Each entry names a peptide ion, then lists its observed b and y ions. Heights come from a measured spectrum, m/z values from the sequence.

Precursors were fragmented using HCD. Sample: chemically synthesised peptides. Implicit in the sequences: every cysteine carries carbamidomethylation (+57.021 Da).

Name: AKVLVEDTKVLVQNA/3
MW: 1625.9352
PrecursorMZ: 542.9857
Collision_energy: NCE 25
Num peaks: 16
200.139 136 b2
204.098 568 y2
299.208 91 b3
320.705 68 b6²⁺
332.156 91 y3
412.292 182 b4
511.360 340 b5
542.324 613 b10²⁺
598.866 795 b11²⁺
640.403 114 b6
648.400 999 b12²⁺
712.430 454 b13²⁺
755.430 136 b7
769.451 159 b14²⁺
856.477 91 b8
1083.641 45 b10

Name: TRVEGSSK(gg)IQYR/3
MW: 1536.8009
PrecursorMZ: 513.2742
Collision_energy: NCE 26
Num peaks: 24
175.119 120 y1
258.156 30 b2
290.166 100 y4²⁺
338.182 380 y2
357.224 30 b3
411.235 240 y5²⁺
454.751 220 y6²⁺
466.241 889 y3
480.249 240 b8²⁺
486.267 180 b4
498.267 70 y7²⁺
526.778 100 y8²⁺
536.791 270 b9²⁺
543.289 110 b5
579.325 999 y4
600.820 140 b10²⁺
630.321 310 b6
640.833 20 y10²⁺
682.352 50 b11²⁺
717.353 290 b7
821.463 90 y5
908.495 30 y6
959.490 120 b8
1072.575 20 b9

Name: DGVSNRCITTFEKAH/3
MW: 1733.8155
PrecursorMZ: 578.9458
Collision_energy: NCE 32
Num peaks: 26
156.077 629 y1
173.056 130 b2
227.114 210 y2
272.124 160 b3
316.164 80 y5²⁺
355.209 140 y3
359.156 30 b4
366.687 100 y6²⁺
395.169 60 b7²⁺
417.211 50 y7²⁺
451.711 20 b8²⁺
484.251 170 y4
502.235 50 b9²⁺
629.300 60 b6
631.320 280 y5
631.819 30 y10²⁺
688.841 100 y11²⁺
732.367 999 y6
781.891 60 y13²⁺
789.331 160 b7
810.402 20 y14²⁺
833.415 220 y7
902.415 80 b8
946.499 10 y8
1003.463 30 b9
1104.510 20 b10

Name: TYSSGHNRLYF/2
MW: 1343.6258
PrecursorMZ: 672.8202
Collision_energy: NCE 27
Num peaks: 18
166.086 270 y1
265.118 380 b2
329.150 170 y2
352.150 120 b3
452.207 210 b8²⁺
453.733 90 y7²⁺
497.249 180 y8²⁺
508.749 519 b9²⁺
540.765 999 y9²⁺
590.281 789 b10²⁺
622.296 230 y10²⁺
712.378 220 y5
849.437 120 y6
903.407 90 b8
906.458 310 y7
993.490 340 y8
1016.491 200 b9
1080.522 969 y9

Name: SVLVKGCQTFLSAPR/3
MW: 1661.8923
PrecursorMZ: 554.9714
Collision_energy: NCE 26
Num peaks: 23
187.108 340 b2
272.172 70 y2
300.192 110 b3
343.209 90 y3
345.700 10 y6²⁺
399.260 40 b4
430.241 509 y4
436.737 10 b8²⁺
487.260 80 b9²⁺
543.325 539 y5
560.795 10 b10²⁺
632.827 280 y11²⁺
682.361 270 y12²⁺
690.393 270 y6
738.903 999 y13²⁺
744.407 20 b7
791.441 100 y7
872.466 50 b8
919.500 20 y8
973.514 80 b9
1079.530 20 y9
1120.582 40 b10
1136.552 90 y10

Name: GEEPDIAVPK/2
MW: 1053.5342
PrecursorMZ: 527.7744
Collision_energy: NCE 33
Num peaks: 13
147.113 70 y1
187.071 999 b2
244.166 969 y2
316.114 110 b3
343.234 140 y3
370.221 440 y7²⁺
414.271 180 y4
527.355 120 y5
642.382 110 y6
712.315 10 b7
739.435 679 y7
811.383 10 b8
868.477 120 y8

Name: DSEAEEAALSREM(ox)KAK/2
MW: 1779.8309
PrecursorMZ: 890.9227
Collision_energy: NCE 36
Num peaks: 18
147.113 160 y1
203.066 569 b2
218.150 450 y2
332.109 999 b3
346.245 120 y3
403.146 729 b4
532.189 330 b5
661.231 250 b6
725.372 100 y13²⁺
732.268 110 b7
803.305 130 b8
833.409 140 y15²⁺
865.456 300 y7
978.540 340 y8
1049.577 350 y9
1120.614 420 y10
1249.657 300 y11
1378.699 290 y12

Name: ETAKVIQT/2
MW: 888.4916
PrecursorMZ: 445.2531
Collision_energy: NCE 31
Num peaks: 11
120.066 999 y1
231.098 576 b2
248.124 119 y2
361.208 17 y3
430.230 85 b4
529.298 237 b5
588.372 51 y5
642.382 254 b6
659.409 169 y6
760.456 17 y7
770.441 34 b7

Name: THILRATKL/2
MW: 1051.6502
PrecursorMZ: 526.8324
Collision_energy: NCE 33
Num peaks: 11
132.102 40 y1
239.114 939 b2
260.197 80 y2
352.198 180 b3
461.285 180 b8²⁺
476.309 270 y8²⁺
588.383 60 y5
701.467 440 y6
793.468 50 b7
814.551 999 y7
921.563 30 b8

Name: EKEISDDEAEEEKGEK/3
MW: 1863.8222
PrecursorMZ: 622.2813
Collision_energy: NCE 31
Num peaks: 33
147.113 363 y1
231.140 61 y4²⁺
258.145 91 b2
276.155 61 y2
295.661 61 y5²⁺
333.177 394 y3
360.182 61 y6²⁺
387.187 121 b3
424.703 212 y7²⁺
460.222 484 y8²⁺
461.272 242 y4
473.704 30 b8²⁺
500.271 182 b4
524.743 182 y9²⁺
582.257 242 y10²⁺
587.304 30 b5
590.314 333 y5
639.770 121 y11²⁺
683.286 999 y12²⁺
702.330 121 b6
719.357 726 y6
739.828 575 y13²⁺
795.344 91 b14²⁺
817.357 151 b7
848.400 666 y7
859.866 91 b15²⁺
868.397 30 y15²⁺
919.437 515 y8
946.400 151 b8
1017.437 91 b9
1048.479 61 y9
1163.506 61 y10
1365.565 91 y12

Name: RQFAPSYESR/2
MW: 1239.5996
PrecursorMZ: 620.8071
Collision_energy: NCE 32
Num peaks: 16
175.119 270 y1
262.151 999 y2
285.167 40 b2
391.194 10 y3
432.235 40 b3
503.272 180 b4
533.751 20 b9²⁺
554.257 10 y4
687.357 130 b6
738.342 150 y6
809.379 100 y7
850.421 160 b7
956.447 190 y8
979.463 639 b8
1066.495 140 b9
1084.506 330 y9